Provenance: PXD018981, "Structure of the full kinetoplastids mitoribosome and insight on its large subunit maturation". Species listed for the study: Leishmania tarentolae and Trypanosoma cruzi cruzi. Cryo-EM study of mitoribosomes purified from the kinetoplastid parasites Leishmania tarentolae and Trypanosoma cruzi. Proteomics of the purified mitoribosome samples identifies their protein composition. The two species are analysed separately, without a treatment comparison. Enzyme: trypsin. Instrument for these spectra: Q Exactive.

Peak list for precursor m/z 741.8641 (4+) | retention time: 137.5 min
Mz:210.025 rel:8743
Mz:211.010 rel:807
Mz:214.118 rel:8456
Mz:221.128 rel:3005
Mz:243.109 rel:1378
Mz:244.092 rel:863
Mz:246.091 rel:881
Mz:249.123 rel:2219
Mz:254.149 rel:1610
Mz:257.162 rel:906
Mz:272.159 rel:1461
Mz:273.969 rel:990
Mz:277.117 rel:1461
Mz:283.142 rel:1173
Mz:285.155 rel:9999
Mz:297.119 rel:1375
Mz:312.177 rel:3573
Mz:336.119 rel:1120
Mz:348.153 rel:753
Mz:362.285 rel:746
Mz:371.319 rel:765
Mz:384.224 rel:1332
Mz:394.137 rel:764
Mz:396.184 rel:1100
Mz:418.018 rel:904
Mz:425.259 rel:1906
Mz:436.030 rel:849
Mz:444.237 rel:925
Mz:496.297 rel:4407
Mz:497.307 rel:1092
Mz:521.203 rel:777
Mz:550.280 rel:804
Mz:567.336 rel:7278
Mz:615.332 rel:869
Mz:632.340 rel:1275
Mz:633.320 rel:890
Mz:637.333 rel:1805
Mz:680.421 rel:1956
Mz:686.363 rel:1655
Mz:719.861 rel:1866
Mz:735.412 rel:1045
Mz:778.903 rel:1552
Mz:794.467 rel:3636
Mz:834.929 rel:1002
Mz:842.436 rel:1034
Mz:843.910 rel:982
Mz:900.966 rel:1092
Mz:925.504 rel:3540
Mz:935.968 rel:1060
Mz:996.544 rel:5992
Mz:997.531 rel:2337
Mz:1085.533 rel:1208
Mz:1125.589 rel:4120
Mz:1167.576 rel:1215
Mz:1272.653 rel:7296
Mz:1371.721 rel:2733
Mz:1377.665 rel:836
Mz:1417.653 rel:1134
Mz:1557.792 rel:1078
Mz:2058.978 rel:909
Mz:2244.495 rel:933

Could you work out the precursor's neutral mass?
Neutral mass: 2963.427 Da; formula: (m/z − 1.00728) × 4.

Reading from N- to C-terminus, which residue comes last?
Arginine (R).

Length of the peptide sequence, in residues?
28 amino acid residues.

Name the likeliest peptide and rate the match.
#1 NVAVTFYGDGAANQGQVFEAMNIAAIHR (confidence 0.99)

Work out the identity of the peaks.
312.177 -> y2 +HR, 425.259 -> y3 +I, 496.297 -> y4 +A, 567.336 -> y5 +A, 680.421 -> y6 +I, 794.467 -> y7 +N, 925.504 -> y8 +M, 996.544 -> y9 +A, 1125.589 -> y10 +E, 1272.653 -> y11 +F, 1371.721 -> y12 +V, 686.363 -> y12^2, 778.903 -> y14^2 +GQ, 1085.533 -> y21^2, 214.118 -> b2 +NV, 285.155 -> b3 +A, 384.224 -> b4 +V, 632.340 -> b6 +TF, 257.162 -> a3, 221.128 -> internal-TF-CO, 243.109 -> internal-NQ, 244.092 -> internal-DGA, 246.091 -> internal-MN, 249.123 -> internal-TF, 254.149 -> internal-AVT-H2O, 272.159 -> internal-AVT, 277.117 -> internal-FE, 336.119 -> internal-YGD, 348.153 -> internal-FEA

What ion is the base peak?
The identity of the m/z 285.155 peak is b3: the first 3 residues (NVA), charge 1+.

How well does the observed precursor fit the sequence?
Error in ppm: -2.5 (calculated m/z 741.8660).

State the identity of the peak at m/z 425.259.
m/z 425.259 is assigned as y3, that is, the last 3 residues (IHR), charge 1+.

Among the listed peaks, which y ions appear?
y2, y3, y4, y5, y6, y7, y8, y9, y10, y11, y12, y14 and y21.